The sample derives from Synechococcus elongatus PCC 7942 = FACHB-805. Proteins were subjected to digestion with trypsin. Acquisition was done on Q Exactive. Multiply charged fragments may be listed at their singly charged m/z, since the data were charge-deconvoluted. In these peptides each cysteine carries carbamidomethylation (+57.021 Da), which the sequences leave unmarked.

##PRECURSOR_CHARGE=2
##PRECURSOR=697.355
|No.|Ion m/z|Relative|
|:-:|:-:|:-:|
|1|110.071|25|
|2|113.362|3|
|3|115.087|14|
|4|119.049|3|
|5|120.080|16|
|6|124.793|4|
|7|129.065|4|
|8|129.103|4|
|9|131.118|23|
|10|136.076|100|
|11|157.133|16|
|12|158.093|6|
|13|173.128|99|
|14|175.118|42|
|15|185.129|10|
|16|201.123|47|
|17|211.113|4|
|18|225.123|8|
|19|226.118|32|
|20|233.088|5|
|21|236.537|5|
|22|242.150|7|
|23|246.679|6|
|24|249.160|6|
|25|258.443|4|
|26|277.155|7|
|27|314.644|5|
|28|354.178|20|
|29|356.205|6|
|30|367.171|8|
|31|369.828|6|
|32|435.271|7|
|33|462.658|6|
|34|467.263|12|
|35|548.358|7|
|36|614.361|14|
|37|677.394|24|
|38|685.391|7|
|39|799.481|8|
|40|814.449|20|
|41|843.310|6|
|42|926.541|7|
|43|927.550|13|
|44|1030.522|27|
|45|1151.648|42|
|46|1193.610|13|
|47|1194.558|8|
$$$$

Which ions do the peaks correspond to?
175.118 y1; 435.271 y3; 548.358 y4; 677.394 y5; 814.449 y6; 1030.522 y8; 1193.610 y9; 201.123 b2; 158.093 y1-NH3; 173.128 a2; 249.160 int LY-CO; 277.155 int LY; 110.071 immonium H; 120.080 immonium F; 136.076 immonium Y

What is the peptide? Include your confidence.
SLYSEHEIFLR
Match confidence: 90%

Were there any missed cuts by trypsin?
No missed cleavages.

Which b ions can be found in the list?
b2.

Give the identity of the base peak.
m/z 136.076 is due to immonium Y, that is, the immonium ion of tyrosine.

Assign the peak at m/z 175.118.
What appears at m/z 175.118 is y1, namely the last residue (R), charge 1+.